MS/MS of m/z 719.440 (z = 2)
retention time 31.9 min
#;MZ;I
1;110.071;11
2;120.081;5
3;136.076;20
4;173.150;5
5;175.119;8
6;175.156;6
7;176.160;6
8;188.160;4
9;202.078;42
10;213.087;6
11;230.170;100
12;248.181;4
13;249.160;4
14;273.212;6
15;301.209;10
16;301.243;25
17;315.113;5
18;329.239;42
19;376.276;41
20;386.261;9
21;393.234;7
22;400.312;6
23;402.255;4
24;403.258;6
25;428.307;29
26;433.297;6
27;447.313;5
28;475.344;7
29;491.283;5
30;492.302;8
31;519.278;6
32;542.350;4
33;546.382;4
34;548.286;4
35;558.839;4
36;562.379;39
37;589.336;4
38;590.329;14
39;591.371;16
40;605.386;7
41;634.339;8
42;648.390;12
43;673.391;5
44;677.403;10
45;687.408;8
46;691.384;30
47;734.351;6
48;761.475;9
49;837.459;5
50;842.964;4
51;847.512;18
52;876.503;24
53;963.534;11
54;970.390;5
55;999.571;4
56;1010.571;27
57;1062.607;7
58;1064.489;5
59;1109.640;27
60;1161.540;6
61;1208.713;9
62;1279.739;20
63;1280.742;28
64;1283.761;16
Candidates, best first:
1) (tmt)-VVYGIDSVK(tmt): secure
Modifications: a TMT 6/10/11-plex tag on the N-terminus and a TMT 6/10/11-plex tag on K9
Formula: C61[13C]8H114N12[15N]2O18
Explained intensity: 55%
Bond coverage: 8 of 8
Precursor neutral mass: 1436.865 Da
Peak annotations:
ion	m/z
immonium Y	136.076
cleaved tag	230.170
a1	301.243
b1	329.239
y1	376.276
a2	400.312
b2	428.307
y2	475.344
y3	562.379
b3	591.371
b4	648.390
y4	677.403
b5	761.475
y6	847.512
b6	876.503
b7	963.534
y7	1010.571
b8	1062.607
y8	1109.640

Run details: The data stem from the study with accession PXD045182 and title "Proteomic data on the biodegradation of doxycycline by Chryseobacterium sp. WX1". Origin (species): Chryseobacterium sp. P567. Sample details: strain: WX1; material: cells; time: 24 h; medium: doxycycline degradation medium. The proteins had been digested by trypsin. Acquisition: HCD on Orbitrap Exploris 480.